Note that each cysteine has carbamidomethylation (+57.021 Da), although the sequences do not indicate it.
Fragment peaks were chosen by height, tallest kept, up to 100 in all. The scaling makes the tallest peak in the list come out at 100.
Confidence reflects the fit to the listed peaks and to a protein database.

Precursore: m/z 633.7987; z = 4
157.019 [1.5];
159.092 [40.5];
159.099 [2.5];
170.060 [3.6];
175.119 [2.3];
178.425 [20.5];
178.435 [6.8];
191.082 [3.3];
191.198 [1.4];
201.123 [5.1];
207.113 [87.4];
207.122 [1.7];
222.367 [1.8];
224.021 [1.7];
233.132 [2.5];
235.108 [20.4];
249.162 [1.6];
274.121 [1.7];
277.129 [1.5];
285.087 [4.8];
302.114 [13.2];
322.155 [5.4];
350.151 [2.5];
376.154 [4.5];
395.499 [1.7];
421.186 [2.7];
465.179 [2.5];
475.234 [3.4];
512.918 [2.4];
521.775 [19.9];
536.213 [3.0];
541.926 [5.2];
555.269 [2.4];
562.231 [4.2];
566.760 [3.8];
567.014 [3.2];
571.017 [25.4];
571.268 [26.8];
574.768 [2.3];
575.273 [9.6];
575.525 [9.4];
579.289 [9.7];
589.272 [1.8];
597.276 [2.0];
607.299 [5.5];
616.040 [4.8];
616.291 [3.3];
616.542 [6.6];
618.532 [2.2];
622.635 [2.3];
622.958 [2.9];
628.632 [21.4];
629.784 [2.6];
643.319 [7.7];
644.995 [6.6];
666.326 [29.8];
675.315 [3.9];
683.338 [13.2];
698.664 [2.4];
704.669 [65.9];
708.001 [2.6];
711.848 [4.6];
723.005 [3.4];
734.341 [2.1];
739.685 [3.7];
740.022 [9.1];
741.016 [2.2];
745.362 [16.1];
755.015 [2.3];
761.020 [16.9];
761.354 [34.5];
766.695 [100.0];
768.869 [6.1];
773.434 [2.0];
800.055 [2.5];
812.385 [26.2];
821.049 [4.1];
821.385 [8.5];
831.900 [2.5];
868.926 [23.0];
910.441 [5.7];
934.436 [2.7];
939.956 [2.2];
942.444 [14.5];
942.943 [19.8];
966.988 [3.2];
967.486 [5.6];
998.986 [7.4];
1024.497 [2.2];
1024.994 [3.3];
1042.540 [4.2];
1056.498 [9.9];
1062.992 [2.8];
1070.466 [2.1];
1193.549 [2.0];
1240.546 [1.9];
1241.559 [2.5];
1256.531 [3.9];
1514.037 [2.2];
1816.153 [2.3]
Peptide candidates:
* AYWDIM[Oxidation]ISNHQN[Deamidated]SNRYLYAR (confidence 0.98)
Modified residues: oxidation on M6 and deamidation on N12 | Chemical formula: C112H162N32O34S | Theoretical neutral mass: 2531.1652 Da | Precursor mass error: +0.2 ppm | Protein match: Serum amyloid A-4 protein (SAA4, P35542) | Protein positions: 38-57 | Neutral mass: 2531.166 Da | Order not fixed by the main ion series: S13-A19
Peak annotations: y1 (175.119), y8 (1042.540), y8++ (521.775), y9++ (579.289), y10++ (643.319), y11++ (711.848), y12++ (768.869), y12+++ (512.918), y13++ (812.385), y13+++ (541.926), y14++ (868.926), y15++ (942.444), y15+++ (628.632), y16++ (998.986), y16+++ (666.326), y17++ (1056.498), y17+++ (704.669), y18+++ (766.695), y18++++ (575.273), y19+++ (821.049), y19++++ (616.040), b2 (235.108), b3 (421.186), b4 (536.213), y15-CH4SO++ (910.441), y16-CH4SO++ (966.988), y17-CH4SO++ (1024.497), a2 (207.113), IS internal (201.123), WD internal (302.114), YW-CO internal (322.155), YW internal (350.151), DIM[Oxidation] internal (376.154), YWD internal (465.179), WDIM[Oxidation] internal (562.231), immonium W (159.092), y18++++ iso1 (575.525), y19++++ iso1 (616.291), y19++++ iso2 (616.542), y19+++ iso1 (821.385), y15++ iso1 (942.943), y16-CH4SO++ iso1 (967.486), y17-CH4SO++ iso1 (1024.994)

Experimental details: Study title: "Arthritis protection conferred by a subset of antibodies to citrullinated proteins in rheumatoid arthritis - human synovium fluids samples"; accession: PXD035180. The material is from Homo sapiens. Recorded for this sample: material: synovial fluid, immunoprecipitated; clinical group: rheumatoid arthritis. The digest was prepared with trypsin. Acquired on Orbitrap Fusion Lumos with HCD.